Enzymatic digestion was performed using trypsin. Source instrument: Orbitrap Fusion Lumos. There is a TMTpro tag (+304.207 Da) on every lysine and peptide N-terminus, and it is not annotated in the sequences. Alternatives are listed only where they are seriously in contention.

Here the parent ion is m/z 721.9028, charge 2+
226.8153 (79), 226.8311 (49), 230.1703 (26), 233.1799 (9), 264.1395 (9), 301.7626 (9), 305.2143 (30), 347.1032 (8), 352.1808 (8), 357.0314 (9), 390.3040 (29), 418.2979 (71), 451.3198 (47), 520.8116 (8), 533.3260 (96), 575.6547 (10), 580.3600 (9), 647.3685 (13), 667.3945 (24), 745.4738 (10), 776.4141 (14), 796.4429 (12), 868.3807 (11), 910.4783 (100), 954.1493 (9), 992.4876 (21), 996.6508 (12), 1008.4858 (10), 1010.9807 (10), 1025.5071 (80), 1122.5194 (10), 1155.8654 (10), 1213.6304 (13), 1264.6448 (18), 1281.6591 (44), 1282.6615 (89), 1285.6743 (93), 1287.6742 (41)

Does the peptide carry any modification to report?
Yes. To report: deamidation on N2.

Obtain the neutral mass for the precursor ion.
1441.791 Da, where the mass equals 2 times (m/z − 1.00728).

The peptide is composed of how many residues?
Its length is 7 residues.

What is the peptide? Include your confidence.
IN[Deamidated]NESEK
Chance of being right: 0.99

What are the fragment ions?
305.21 (cleaved tag) | 390.30 (a1) | 418.30 (b1) | 451.32 (y1) | 533.33 (b2) | 580.36 (y2) | 647.37 (b3) | 667.39 (y3) | 776.41 (b4) | 796.44 (y4) | 910.48 (y5) | 992.49 (b6) | 1008.49 (y6-NH3) | 1025.51 (y6)

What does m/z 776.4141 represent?
The peak at m/z 776.4141 is b4: the first 4 residues (INNE), charge 1+.